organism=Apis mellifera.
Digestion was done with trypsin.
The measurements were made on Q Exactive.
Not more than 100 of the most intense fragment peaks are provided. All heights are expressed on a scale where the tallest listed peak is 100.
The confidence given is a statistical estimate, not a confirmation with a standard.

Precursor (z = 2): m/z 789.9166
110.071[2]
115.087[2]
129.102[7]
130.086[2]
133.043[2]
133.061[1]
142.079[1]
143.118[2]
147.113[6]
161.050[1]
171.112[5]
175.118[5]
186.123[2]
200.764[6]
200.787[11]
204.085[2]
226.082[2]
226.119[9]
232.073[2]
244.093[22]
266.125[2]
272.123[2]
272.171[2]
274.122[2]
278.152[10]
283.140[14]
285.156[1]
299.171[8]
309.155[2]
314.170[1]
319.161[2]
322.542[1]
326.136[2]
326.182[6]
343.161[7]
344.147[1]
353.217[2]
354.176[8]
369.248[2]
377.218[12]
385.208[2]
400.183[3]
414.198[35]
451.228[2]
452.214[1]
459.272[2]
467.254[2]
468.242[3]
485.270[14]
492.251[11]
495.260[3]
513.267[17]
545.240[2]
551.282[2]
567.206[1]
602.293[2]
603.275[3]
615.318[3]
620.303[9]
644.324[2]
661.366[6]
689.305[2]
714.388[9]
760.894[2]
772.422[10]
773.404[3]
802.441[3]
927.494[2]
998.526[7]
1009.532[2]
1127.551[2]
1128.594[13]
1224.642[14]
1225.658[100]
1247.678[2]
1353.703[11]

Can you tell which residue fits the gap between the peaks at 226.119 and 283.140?
gap=57.021; residue=glycine (G); residue mass=57.021

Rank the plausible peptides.
PQGAPPTQTEIVQGR
Confidence: 0.99
Alternatives: none found

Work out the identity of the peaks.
{"y1+": 175.118, "b2+": 226.119, "b3+": 283.140, "internal-VQG": 285.156, "a4+": 326.182, "b4+": 354.176, "b5+": 451.228, "y4+": 459.272, "y7+": 802.441, "y10+": 1128.594, "y11+": 1225.658, "y13+": 1353.703}

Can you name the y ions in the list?
y1, y4, y7, y10, y11 and y13.

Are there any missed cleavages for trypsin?
No, none.